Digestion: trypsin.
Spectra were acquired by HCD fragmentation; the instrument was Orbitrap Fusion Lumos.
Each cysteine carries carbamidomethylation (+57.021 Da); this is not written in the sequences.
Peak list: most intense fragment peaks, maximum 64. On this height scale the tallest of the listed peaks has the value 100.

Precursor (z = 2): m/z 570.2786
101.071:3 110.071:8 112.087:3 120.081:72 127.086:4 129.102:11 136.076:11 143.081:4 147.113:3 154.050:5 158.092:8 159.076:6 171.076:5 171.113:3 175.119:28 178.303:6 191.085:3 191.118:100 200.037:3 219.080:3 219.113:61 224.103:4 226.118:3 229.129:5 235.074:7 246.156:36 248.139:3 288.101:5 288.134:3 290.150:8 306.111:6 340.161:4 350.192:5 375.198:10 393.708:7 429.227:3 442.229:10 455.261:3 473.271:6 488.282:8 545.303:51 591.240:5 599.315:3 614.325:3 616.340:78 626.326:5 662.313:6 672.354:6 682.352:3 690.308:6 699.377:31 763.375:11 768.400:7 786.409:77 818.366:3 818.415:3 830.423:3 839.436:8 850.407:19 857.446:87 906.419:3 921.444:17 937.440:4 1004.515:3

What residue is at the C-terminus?
R (arginine).

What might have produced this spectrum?
AFASM[Oxidation]AGLEAR (confidence 0.99)

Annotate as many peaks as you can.
112.09: imm R-17
120.08: imm F
158.09: y1-17
159.08: int(AS)
171.11: int(GL)
175.12: y1
191.09: int(M[Oxidation]A-28)
191.12: a2
219.08: int(M[Oxidation]A)
219.11: b2
229.13: y2-17
235.07: int(SM[Oxidation])
246.16: y2
288.10: int(ASM[Oxidation]-18)
290.15: b3
306.11: int(ASM[Oxidation])
375.20: y3
488.28: y4
545.30: y5
599.32: y6-17
616.34: y6
699.38: y7-64
763.38: y7
786.41: y8-64
850.41: y8
857.45: y9-64
921.44: y9
1004.52: y10-64

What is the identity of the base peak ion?
m/z 191.118 = a2; the first 2 residues (AF), charge 1+, minus CO.